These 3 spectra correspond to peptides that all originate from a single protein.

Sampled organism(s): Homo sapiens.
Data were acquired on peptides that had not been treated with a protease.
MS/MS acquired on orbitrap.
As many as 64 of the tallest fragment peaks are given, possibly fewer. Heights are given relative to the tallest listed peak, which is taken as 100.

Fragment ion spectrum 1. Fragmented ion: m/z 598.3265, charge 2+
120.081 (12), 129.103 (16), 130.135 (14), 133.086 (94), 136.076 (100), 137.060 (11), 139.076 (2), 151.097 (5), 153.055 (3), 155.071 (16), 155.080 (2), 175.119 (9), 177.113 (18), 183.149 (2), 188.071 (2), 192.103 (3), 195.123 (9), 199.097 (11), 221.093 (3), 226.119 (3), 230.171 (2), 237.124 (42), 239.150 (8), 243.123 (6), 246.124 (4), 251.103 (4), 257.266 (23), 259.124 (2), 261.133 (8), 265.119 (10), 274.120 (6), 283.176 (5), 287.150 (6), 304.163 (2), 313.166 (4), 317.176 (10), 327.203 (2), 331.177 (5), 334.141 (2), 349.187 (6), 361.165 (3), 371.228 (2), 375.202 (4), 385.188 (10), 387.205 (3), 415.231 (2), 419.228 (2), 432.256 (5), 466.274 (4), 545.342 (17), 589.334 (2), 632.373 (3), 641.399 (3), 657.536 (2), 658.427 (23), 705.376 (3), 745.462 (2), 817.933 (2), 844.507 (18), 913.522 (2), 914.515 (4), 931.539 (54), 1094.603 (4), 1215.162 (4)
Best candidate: TYSWLLKER - 0.99
Identified fragments:
136.076  imm(Y)
931.539  y7+
237.124  a2+
658.427  y5+
844.507  y6+
545.342  y4+
265.119  b2+
175.119  y1+
274.120  internal SW
432.256  y3+
246.124  internal SW-CO
251.103  internal YS
466.274  y7++
1094.603  y8+
914.515  y7-NH3+
387.205  internal SWL
641.399  y5-NH3+
415.231  y3-NH3+
334.141  b3-H2O+
371.228  internal LKE
913.522  y7-H2O+
304.163  y2+

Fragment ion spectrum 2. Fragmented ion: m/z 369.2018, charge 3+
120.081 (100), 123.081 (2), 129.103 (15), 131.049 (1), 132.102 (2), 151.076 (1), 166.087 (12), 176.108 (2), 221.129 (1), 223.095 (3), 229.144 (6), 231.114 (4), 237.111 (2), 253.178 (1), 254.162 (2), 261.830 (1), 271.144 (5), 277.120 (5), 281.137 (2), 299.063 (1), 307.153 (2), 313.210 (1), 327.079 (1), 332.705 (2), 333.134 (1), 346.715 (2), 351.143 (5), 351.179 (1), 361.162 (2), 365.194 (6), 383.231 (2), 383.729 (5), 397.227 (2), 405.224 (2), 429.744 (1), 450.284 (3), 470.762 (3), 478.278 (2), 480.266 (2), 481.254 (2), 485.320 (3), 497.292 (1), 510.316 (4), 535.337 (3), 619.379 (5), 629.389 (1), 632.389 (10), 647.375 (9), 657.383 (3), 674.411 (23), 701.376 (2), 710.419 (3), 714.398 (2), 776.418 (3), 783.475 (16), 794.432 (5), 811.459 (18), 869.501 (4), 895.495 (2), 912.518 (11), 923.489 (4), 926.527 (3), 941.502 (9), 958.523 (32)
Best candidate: FTRLRHEF - 0.99
Identified fragments:
120.081  imm(F)
958.523  y7+
674.411  b5+
166.087  y1+
941.502  y7-NH3+
277.120  y2-H2O+
923.489  b7-NH3+
231.114  b2-H2O+
470.762  b7++
657.383  b5-NH3+
405.224  b3+
701.376  y5+
221.129  a2+

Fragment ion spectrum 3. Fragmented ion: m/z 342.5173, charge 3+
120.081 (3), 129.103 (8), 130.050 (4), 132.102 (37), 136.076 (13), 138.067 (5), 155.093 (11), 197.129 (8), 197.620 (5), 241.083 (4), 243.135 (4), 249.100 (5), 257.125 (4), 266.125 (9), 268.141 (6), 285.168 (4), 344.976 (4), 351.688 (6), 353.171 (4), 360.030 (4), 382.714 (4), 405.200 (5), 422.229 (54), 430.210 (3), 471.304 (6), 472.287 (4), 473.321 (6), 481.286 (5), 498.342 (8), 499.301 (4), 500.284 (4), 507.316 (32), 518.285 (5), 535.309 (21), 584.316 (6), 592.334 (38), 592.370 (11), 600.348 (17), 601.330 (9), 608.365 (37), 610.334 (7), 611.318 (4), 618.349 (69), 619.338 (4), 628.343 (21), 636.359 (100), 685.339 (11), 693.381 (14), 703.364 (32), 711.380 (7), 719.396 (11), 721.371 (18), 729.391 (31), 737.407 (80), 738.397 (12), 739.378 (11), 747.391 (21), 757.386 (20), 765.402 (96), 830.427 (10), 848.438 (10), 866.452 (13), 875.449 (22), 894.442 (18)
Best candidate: HQRITEEL - 0.99
Identified fragments:
636.359  b5+
765.402  b6+
737.407  a6+
618.349  b5-H2O+
422.229  b3+
132.102  y1+
608.365  a5+
507.316  a4+
747.391  b6-H2O+
535.309  b4+
894.442  b7+
866.452  a7+
266.125  b2+
249.100  b2-NH3+
518.285  b4-NH3+
405.200  b3-NH3+
499.301  internal QRIT
243.135  y2-H2O+
619.338  b5-NH3+
500.284  internal RITE
285.168  internal QR

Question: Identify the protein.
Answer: Interferon-induced GTP-binding protein Mx1 (MX1, P20591).

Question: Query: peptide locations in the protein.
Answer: HQRITEEL (350-357), FTRLRHEF (404-411), TYSWLLKER (625-633).

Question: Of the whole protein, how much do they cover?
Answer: 25 of the 662 residues, or 4%.